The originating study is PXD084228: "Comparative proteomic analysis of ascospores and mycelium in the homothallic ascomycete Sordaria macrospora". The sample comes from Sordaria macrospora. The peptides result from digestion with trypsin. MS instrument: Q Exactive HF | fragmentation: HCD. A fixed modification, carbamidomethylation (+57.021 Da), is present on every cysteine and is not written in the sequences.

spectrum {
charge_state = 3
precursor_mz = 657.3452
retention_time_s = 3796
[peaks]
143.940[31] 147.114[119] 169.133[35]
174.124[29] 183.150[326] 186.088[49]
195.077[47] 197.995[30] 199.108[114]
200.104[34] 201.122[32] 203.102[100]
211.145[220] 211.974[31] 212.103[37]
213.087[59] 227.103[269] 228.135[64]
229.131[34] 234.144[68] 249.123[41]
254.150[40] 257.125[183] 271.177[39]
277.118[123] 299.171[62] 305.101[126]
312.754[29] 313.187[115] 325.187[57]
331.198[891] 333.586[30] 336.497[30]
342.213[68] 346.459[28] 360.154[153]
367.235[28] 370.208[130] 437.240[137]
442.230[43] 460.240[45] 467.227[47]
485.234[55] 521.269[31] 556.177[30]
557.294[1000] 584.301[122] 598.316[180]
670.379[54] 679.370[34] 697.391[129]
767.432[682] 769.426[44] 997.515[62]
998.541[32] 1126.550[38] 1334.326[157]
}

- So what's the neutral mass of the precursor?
  M = (m/z − 1.00728) × 3 = 1969.014 Da.

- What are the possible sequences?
  IGGAALDVFETEPLPEPSK
ID confidence: secure, 98%

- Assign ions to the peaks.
  557.294 -> y5, 331.198 -> y3, 767.432 -> y7, 183.150 -> internal PL-CO, 227.103 -> internal EP, 211.145 -> internal PL, 257.125 -> internal GGAA, 598.316 -> b7, 437.240 -> internal EPLP, 370.208 -> b5, 697.391 -> b8, 277.118 -> internal FE, 147.114 -> y1, 313.187 -> y3-H2O, 199.108 -> internal EP-CO, 342.213 -> a5, 234.144 -> y2, 228.135 -> b3, 997.515 -> y9, 299.171 -> b4, 670.379 -> y6, 186.088 -> internal GGA, 460.240 -> y4, 442.230 -> y4-H2O, 249.123 -> internal FE-CO, 271.177 -> a4, 1126.550 -> y10, 200.104 -> internal GAA, 679.370 -> b8-H2O

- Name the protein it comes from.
  D-isomer specific 2-hydroxyacid dehydrogenase NAD-binding domain-containing protein (SMACR_09303, A0A8S8ZUD4), residues 282 to 300.